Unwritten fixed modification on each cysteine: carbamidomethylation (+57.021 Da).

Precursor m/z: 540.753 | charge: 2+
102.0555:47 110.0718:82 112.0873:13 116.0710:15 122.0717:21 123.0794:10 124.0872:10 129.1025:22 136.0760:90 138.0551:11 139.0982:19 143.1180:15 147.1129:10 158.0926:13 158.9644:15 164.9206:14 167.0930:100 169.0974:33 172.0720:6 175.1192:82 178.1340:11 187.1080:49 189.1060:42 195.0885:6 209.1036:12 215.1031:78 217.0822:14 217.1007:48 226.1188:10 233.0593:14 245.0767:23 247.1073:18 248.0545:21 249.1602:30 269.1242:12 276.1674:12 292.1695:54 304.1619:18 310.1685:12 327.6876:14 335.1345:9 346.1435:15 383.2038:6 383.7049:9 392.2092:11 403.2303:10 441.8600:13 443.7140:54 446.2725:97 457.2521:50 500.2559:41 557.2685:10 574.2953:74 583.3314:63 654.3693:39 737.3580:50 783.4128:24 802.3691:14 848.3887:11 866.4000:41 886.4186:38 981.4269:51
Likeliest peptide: VDEYGNVER, secure
Share of listed intensity explained: 35%
Bond coverage: 7 of 8
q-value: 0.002
Neutral mass: 1079.491 Da
Residues whose order the peaks leave open: G5-N6
Peak labels: 175.1192 = y1 | 304.1619 = y2 | 403.2303 = y3 | 574.2953 = y5 | 737.3580 = y6 | 866.4000 = y7 | 981.4269 = y8 | 215.1031 = b2 | 158.0926 = y1-NH3 | 557.2685 = y5-NH3 | 848.3887 = y7-H2O | 187.1080 = a2 | 335.1345 = internal-YGN | 102.0555 = imm. E | 112.0873 = imm. R-NH3 | 136.0760 = imm. Y

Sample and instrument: Peptides were generated by digestion with trypsin.